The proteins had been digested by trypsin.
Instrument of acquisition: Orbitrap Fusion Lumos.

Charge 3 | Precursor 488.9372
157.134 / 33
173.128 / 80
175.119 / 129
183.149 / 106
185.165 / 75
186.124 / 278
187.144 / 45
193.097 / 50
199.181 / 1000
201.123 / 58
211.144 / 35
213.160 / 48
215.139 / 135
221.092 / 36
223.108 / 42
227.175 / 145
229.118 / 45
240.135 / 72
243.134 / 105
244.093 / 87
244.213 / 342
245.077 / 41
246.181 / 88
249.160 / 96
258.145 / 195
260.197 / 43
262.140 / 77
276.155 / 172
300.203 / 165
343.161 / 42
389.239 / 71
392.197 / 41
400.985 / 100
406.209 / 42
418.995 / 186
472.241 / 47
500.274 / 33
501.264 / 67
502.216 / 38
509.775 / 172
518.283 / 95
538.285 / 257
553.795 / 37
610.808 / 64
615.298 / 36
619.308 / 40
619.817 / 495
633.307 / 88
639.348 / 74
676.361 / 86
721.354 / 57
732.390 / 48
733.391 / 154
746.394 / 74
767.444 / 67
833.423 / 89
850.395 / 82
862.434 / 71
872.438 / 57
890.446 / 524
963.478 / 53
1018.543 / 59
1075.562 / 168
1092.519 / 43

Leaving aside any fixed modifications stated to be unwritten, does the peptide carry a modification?
No.

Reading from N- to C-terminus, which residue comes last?
Lysine, written K.

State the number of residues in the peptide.
13 residues long.

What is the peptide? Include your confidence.
1. LIYGKGSLDEIEK | 99%

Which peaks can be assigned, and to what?
SL-CO internal = 173.128, GK internal = 186.124, YG-CO internal = 193.097, a2 = 199.181, SL internal = 201.123, EI-CO internal = 215.139, YG internal = 221.092, b2 = 227.175, LD internal = 229.118, EI internal = 243.134, DE internal = 245.077, y2-H2O = 258.145, y2 = 276.155, y3 = 389.239, YGKG internal = 406.209, y4-H2O = 500.274, y9^2+ = 509.775, y4 = 518.283, y10^2+ = 538.285, y11-H2O^2+ = 610.808, y5-H2O = 615.298, y11^2+ = 619.817, y5 = 633.307, y12^2+ = 676.361, y6 = 746.394, y7 = 833.423, y8-H2O = 872.438, y8 = 890.446, y9 = 1018.543, y10 = 1075.562